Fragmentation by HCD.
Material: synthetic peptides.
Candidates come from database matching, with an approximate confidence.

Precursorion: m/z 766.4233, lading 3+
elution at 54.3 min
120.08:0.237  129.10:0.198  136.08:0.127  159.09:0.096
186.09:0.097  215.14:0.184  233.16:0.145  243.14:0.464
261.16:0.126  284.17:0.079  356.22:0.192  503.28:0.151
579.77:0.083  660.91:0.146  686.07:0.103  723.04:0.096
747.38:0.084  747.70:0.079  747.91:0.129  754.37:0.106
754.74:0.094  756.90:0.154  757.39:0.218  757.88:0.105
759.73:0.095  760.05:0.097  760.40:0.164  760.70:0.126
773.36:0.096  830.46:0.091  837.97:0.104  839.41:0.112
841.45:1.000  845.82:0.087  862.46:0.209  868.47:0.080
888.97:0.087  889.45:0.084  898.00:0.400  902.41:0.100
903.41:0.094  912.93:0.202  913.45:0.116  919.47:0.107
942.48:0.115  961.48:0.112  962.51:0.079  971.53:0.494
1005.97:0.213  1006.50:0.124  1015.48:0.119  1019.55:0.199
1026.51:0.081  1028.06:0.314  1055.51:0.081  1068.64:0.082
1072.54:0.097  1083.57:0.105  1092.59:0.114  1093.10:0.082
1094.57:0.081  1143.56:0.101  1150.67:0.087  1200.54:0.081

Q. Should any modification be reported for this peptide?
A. Yes. To be listed: carbamidomethylation on C15.

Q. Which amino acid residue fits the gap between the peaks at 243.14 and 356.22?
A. That is a gap of 113.08, so it matches leucine or isoleucine (L/I) (residue mass 113.08).

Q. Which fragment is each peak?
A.
284.17 → y2
773.36 → y6
902.41 → y7
1015.48 → y8
1143.56 → y9
841.45 → y14^2
898.00 → y15^2
971.53 → y16^2
1028.06 → y17^2
1092.59 → y18^2
243.14 → b2
356.22 → b3
503.28 → b4
129.10 → y1-18
888.97 → y15-18^2
962.51 → y16-18^2
1019.55 → y17-17^2
1083.57 → y18-18^2
215.14 → a2
233.16 → IF-28 internal
261.16 → IF internal
120.08 → F immonium

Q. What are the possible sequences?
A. IEIFLPTKVLQLESC[+57.0215]LEHK
Probability: 0.99

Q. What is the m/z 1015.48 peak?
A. Identity of m/z 1015.48: y8 - the last 8 residues (LESCLEHK), charge 1+.

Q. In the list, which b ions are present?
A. b2, b3 and b4.